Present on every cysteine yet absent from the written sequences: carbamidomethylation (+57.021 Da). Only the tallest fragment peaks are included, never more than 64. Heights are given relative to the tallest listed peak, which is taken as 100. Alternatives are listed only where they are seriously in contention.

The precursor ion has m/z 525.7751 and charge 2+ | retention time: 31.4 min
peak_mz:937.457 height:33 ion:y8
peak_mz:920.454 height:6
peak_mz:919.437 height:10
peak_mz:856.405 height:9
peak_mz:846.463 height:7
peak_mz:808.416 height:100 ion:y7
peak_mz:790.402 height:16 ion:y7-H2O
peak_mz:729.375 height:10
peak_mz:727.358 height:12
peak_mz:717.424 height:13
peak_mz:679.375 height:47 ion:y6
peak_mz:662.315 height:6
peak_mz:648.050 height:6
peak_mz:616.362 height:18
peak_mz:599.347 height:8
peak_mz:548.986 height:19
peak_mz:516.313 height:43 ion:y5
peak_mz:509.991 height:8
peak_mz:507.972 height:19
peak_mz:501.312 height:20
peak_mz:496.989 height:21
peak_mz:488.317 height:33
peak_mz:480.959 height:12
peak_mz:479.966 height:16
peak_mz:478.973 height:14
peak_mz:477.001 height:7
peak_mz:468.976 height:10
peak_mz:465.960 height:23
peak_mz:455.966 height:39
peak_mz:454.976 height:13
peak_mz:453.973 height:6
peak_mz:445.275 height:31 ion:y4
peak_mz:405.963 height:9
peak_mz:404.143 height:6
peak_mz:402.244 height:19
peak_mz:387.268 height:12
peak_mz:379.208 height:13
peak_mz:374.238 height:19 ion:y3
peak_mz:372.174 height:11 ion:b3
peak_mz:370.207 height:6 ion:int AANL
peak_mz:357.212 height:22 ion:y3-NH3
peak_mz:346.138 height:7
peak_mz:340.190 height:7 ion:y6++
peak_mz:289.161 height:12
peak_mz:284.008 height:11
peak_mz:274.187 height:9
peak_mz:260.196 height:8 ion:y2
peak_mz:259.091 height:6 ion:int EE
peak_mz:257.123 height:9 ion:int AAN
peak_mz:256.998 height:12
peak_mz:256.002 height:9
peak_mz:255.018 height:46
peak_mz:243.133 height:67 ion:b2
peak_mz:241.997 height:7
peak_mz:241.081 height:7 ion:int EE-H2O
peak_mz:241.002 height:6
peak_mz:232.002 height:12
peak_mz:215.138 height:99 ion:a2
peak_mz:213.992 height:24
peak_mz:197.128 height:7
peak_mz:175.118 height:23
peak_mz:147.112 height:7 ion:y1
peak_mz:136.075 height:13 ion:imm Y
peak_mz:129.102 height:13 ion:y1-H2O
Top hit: LEEYAANLK [firm]
Monoisotopic mass: 1049.5393 Da
Precursor error: -3.5 ppm
Backbone bonds with an ion: 8 of 8
Protein: Isoamyl acetate-hydrolyzing esterase 1 homolog (IAH1, Q2TAA2)
Protein positions: 104-112
Observed mass: 1049.536 Da
Residues the ladder does not order: none

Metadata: This sample is of Homo sapiens origin. Fragmentation: HCD.